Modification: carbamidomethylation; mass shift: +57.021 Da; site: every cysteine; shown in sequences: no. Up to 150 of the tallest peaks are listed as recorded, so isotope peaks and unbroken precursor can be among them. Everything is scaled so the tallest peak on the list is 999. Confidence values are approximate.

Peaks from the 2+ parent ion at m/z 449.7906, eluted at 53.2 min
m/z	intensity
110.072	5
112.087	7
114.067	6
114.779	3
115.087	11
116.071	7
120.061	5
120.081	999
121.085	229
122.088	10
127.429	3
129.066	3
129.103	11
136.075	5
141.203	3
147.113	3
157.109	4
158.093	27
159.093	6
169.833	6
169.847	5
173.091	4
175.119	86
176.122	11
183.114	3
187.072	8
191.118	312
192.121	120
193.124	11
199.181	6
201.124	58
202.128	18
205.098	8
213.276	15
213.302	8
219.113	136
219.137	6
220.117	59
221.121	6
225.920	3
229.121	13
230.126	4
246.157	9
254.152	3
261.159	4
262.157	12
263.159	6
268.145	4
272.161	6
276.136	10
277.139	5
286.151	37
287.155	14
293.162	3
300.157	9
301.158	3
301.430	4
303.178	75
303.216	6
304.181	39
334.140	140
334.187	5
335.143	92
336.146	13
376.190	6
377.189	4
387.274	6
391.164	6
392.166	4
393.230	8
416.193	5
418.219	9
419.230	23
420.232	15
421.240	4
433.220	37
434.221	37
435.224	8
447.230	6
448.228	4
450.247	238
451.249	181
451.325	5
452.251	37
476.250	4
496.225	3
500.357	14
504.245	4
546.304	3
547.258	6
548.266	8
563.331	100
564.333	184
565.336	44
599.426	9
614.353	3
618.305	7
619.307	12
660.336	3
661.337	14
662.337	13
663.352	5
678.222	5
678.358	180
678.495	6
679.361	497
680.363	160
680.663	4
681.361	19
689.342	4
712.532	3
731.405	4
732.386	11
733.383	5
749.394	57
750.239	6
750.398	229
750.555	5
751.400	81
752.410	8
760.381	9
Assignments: 175.12 is y1+, 387.27 is y3+, 500.36 is y4+, 599.43 is y5+, 187.07 is b2+, 300.16 is b3+, 157.11 is y1-H2O+, 158.09 is y1-NH3+, 272.16 is a3+, 112.09 is imm. R-NH3, 176.12 is y1+ M+1, 301.16 is b3+ M+1
Candidates, best first:
- EGIVLLVR (probable, 90%)
Elemental formula: C41H75N11O11
Theoretical neutral mass: 897.5648 Da
Precursor error: +2.1 ppm
Intensity explained: 4%
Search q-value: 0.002
From protein: Condensin-2 complex subunit D3 (ncapd3, Q7SZF2)
Location: 208-215
Organism: Danio rerio
Measured neutral mass: 897.567 Da
Stretches of unproven order: E1-G2, L6-V7
Probably co-isolated: FADIFGAR, charge 2, m/z 448.73; its peaks: 219.11 is b2+, 246.16 is y2+, 303.18 is y3+, 334.14 is b3+, 450.25 is y4+, 563.33 is y5+, 678.36 is y6+, 749.39 is y7+

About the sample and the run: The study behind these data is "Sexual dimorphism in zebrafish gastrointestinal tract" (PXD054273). The sample material stems from Danio rerio. Sample details: material: gastrointestinal tract. Enzymatic digestion was performed using trypsin. MS2 spectra: HCD, acquired on Q Exactive HF.